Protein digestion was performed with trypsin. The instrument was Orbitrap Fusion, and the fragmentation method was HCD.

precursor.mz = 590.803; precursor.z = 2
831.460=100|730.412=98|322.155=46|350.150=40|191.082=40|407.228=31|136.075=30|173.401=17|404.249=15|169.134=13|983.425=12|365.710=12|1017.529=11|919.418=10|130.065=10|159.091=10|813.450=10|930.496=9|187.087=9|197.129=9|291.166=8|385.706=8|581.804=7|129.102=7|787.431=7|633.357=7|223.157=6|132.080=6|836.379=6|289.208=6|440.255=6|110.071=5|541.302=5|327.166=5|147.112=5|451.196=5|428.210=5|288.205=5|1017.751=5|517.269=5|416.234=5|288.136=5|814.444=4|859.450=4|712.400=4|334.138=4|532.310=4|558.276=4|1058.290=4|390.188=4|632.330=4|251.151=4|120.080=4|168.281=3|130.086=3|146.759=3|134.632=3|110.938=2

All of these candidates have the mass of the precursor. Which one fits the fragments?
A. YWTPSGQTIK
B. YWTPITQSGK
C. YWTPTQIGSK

The answer is C. Matched b and y ions stand at 9 for A, 10 for B and 12 for C.

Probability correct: 99%
Fragment matches: y8 = 831.460 | y7 = 730.412 | a2 = 322.155 | b2 = 350.150 | y8-H2O^2 = 407.228 | imm. Y = 136.075 | y4 = 404.249 | y7^2 = 365.710 | y9 = 1017.529 | imm. W = 159.091 | y8-H2O = 813.450 | y3 = 291.166 | precursor-H2O^2 = 581.804 | y1-H2O = 129.102 | y6 = 633.357 | internal-PTQ = 327.166 | y1 = 147.112 | b3 = 451.196 | y8^2 = 416.234 | internal-WT = 288.136 | y8-NH3 = 814.444 | y7-H2O = 712.400 | y5 = 532.310 | y1-NH3 = 130.086